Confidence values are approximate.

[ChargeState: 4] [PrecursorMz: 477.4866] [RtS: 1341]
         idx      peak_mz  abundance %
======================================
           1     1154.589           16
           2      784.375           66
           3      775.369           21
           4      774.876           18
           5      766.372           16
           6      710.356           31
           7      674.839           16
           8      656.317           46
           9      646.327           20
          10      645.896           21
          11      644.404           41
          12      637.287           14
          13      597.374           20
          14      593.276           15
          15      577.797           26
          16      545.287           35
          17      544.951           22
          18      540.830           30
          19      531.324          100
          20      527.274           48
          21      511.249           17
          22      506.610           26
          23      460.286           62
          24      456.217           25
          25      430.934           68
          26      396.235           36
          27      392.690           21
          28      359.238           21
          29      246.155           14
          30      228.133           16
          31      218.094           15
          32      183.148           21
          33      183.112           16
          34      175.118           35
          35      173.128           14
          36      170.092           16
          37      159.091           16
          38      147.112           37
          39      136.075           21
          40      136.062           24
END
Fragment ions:
147.112	y_1
1154.589	y_11
577.797	y_11(2+)
646.327	y_12(2+)
674.839	y_13(2+)
710.356	y_14(2+)
774.876	y_15(2+)
228.133	b_2
766.372	y_15-NH3(2+)
Best candidate: INMEAGHGGASGRFDFLK
ID confidence: probable
Chemical formula: C83H127N25O25S | Theoretical neutral mass: 1905.9156 Da | Share of listed intensity explained: 17% | Backbone bonds with an ion: 7 of 17 | Order not fixed by the main ion series: I1-N2, G8-L17
Likely interfering peptide: RPAAMEQLATLAR/3 at m/z 476.60, with y_1 175.118, y_2 246.155, y_3 359.238, b_4 396.235, y_4 460.286, b_5 527.274, y_5 531.324, y_6 644.404, b_6 656.317, b_7 784.375

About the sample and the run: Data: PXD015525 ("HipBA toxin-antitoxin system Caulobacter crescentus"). The sample material stems from Caulobacter vibrioides NA1000. Sample details: strain: NA1000; material: cells; genotype: wild type; time: exponential phase; medium: PYE; extract: SCX fraction, IMAC phosphopeptide enrichment. For digestion, trypsin was used. Spectra were acquired by HCD fragmentation; the instrument was Q Exactive.